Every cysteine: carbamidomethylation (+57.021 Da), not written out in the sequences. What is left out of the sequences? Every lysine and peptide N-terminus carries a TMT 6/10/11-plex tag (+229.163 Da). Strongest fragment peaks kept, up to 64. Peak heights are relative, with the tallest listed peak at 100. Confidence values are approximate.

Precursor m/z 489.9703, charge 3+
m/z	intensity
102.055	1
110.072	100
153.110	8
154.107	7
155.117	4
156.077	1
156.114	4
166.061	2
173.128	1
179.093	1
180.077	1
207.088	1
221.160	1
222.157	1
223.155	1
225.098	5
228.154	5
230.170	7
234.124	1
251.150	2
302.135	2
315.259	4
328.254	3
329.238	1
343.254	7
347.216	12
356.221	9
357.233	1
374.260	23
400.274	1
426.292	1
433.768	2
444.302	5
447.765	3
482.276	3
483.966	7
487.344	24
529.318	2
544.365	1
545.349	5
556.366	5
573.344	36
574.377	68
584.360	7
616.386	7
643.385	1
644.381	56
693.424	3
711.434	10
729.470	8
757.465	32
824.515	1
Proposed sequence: VVSEIHPTK, probable
Modified residues: only the fixed ones; Backbone bonds with an ion: 4 of 8; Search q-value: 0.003; Measured neutral mass: 1466.889 Da; Cleavage: one end was not made by the enzyme; Residues the ladder does not order: V2-E4, P7-K9
Labelled peaks: 574.377: y(3), 711.434: y(4), 356.221: y(4) 2+, 824.515: y(5), 329.238: b(1), 644.381: b(4), 757.465: b(5), 447.765: b(6) 2+, 556.366: y(3)-H2O, 693.424: y(4)-H2O, 347.216: y(4)-H2O 2+, 487.344: a(3), 616.386: a(4), 729.470: a(5), 483.966: parent-H2O 3+, 223.155: internal IH-CO, 251.150: internal IH, 102.055: E immonium, 110.072: H immonium, 230.170: intact tag

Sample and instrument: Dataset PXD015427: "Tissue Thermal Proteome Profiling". Organism(s): Rattus norvegicus. Digestion of the proteins employed trypsin. Recorded with HCD fragmentation (instrument: Q Exactive).